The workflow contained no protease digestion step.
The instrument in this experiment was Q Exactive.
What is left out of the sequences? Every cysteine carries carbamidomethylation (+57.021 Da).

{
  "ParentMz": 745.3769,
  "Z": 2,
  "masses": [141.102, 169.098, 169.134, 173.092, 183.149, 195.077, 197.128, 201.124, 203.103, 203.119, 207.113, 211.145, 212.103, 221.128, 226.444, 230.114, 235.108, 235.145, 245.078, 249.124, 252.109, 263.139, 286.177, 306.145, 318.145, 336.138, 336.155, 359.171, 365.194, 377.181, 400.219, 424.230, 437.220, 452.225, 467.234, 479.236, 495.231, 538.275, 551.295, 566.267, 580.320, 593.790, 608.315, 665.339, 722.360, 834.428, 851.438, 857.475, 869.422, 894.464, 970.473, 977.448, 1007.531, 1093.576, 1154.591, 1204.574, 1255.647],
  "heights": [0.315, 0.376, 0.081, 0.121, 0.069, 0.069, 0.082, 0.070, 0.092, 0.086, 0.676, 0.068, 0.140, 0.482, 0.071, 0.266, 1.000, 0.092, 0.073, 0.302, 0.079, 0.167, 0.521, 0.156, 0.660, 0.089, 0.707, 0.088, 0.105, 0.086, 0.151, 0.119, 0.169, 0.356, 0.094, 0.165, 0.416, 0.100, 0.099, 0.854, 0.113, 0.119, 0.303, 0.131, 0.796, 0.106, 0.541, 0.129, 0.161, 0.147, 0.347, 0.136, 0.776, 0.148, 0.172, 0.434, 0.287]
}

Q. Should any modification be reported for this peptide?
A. No modifications to list.

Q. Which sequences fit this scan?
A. YATFGVSGGHINPAV (confidence 99%)

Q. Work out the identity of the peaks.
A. 141.102: internal PA-28; 169.098: internal PA; 173.092: internal AT; 207.113: a2; 212.103: internal NP; 221.128: internal TF-28; 235.108: b2; 249.124: internal TF; 252.109: internal GGH; 286.177: y3; 306.145: internal TFG; 318.145: b3-18; 336.155: b3; 365.194: internal HIN; 377.181: internal ATFG; 400.219: y4; 593.790: b12-18^2; 851.438: y9; 977.448: b10; 1007.531: y11; 1154.591: y12; 1204.574: b12; 1255.647: y13

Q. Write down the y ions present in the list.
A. y3, y4, y9, y11, y12 and y13.

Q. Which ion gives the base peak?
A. The peak at m/z 235.108 is assigned to b2, which represents the first 2 residues (YA), charge 1+.

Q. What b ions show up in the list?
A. b2, b3, b10 and b12.

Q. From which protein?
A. Aquaporin-9 (Aqp9, Q9JJJ3, Mus musculus), residues 73 to 87.